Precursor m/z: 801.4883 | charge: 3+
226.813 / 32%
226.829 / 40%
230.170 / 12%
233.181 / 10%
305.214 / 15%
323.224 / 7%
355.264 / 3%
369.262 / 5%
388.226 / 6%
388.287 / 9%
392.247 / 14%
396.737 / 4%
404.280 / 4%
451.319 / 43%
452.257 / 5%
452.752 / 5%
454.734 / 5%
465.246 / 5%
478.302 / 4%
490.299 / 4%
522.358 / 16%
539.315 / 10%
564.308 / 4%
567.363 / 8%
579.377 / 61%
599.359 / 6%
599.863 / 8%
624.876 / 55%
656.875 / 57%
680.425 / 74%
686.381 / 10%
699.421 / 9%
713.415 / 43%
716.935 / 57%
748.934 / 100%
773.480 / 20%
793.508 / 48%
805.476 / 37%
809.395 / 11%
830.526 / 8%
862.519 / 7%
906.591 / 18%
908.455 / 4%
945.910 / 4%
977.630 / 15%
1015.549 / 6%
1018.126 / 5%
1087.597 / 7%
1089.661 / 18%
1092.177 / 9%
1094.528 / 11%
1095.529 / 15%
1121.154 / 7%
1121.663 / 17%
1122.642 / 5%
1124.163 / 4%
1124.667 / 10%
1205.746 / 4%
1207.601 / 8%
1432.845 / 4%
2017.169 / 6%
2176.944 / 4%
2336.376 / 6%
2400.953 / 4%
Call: (tmtpro)-K(tmtpro)AM(ox)LEDIAILTGAK(tmtpro) 0.99
Modified residues: a TMTpro tag on the N-terminus, a TMTpro tag on K1, oxidation on M3 and a TMTpro tag on K14 | Chemical formula: C89[13C]21H191N19[15N]6O30S | Theoretical neutral mass: 2401.4436 Da | Precursor mass error: -0.2 ppm | Intensity explained: 52% | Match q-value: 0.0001 | From protein: Chaperonin GroEL (groEL, Q6MRI1) | Protein positions: 285-298 | Precursor neutral mass: 2401.443 Da | Residues the ladder does not order: A2-M3, L4-E5
Fragment ions: {"305.214": "tag ion", "369.262": "b1^2", "451.319": "y1", "478.302": "b3^2", "522.358": "y2", "579.377": "y3", "599.359": "b5^2", "599.863": "b5^2 isotope", "656.875": "b6^2", "680.425": "y4", "713.415": "b7^2", "748.934": "b8^2", "793.508": "y5", "805.476": "b9^2", "906.591": "y6", "977.630": "y7", "1205.746": "y9"}

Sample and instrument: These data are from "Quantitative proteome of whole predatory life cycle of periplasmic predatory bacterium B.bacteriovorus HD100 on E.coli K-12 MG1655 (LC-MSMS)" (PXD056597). Sample origin: Bdellovibrio bacteriovorus HD100. Recorded for this sample: strain: HD100 and K-12 MG1655; material: cell pellet; genotype: wild type; medium: Ca/HEPES buffer. The protein sample was treated with trypsin for digestion. The data come from Orbitrap Fusion Lumos.